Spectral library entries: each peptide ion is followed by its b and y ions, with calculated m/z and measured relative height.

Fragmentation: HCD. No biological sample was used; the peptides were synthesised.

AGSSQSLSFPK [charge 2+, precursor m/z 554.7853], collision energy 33
244.166:999 <y2>
678.382:885 <y6>
806.441:322 <y7>
478.266:306 <y4>
893.473:281 <y8>
216.098:256 <b3>
391.234:252 <y3>
129.066:249 <b2>
591.350:216 <y5>
147.113:153 <y1>
980.505:134 <y9>
1037.526:96 <y10>
303.130:77 <b4>
403.724:31 <y7++>
431.188:26 <b5>
447.240:23 <y8++>
518.221:10 <b6>
490.756:8 <y9++>

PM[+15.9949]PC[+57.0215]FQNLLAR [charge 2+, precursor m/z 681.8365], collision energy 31
1118.578:999 <y9>
245.095:806 <b2>
559.792:441 <y9++>
861.494:135 <y7>
175.119:92 <y1>
633.310:87 <y10++>
1021.525:79 <y8>
714.426:56 <y6>
246.156:32 <y2>
511.266:32 <y8++>
359.240:27 <y3>
586.367:27 <y5>
472.324:22 <y4>

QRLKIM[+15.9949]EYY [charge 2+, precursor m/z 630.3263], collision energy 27
539.789:999 <b8++>
458.258:321 <b7++>
345.145:262 <y2>
639.430:208 <b5>
182.081:144 <y1>
786.465:109 <b6>
285.167:96 <b2>
915.508:79 <b7>
398.251:74 <b3>
621.222:54 <y4>
393.736:48 <b6++>
474.187:23 <y3>
975.486:21 <y7>
1078.571:17 <b8>
734.307:15 <y5>
862.401:14 <y6>
566.297:9 <y8++>
320.219:2 <b5++>